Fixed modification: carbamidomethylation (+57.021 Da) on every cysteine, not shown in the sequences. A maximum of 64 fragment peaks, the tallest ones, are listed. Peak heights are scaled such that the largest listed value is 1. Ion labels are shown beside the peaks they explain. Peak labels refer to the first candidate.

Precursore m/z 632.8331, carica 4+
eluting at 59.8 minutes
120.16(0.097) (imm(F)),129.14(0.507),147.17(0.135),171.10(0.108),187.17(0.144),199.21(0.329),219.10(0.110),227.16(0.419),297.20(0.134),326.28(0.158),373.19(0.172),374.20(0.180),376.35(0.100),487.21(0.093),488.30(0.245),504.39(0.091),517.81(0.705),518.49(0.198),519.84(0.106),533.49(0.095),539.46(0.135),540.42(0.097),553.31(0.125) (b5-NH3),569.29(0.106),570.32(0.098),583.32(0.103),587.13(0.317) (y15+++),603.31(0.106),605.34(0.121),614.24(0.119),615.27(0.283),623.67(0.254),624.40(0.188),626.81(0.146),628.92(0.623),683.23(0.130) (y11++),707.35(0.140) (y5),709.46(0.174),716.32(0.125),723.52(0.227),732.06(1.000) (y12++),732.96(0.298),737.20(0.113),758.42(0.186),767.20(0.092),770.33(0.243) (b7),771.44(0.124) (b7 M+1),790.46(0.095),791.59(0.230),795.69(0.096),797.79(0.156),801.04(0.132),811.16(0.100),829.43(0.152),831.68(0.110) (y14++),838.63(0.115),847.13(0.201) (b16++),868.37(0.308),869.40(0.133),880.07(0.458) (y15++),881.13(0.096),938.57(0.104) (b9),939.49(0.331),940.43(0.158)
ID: KTLQVSLPAKPANDNDEFEKQR, high
Theoretical neutral mass: 2527.3031 Da
Matched intensity: 24%
Bonds covered: 7 of 21
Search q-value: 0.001
Source protein: Tudor domain-containing protein 3 (Tdrd3, Q91W18)
Protein positions: 206-227
Protein's organism: Mus musculus
Neutral mass: 2527.303 Da

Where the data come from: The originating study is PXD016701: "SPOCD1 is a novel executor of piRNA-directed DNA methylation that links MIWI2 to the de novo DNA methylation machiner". The sample material stems from Mus musculus. Sample details: material: foetal testis; time: embryonic day 16.5; genotype: wild type; treatment: benzonase; extract: anti-HA immunoprecipitation. Protein cleavage by trypsin. The fragmentation method was HCD, and the measurements were made on Orbitrap Fusion Lumos. Fragment masses are of low resolution, good to about 0.5 m/z.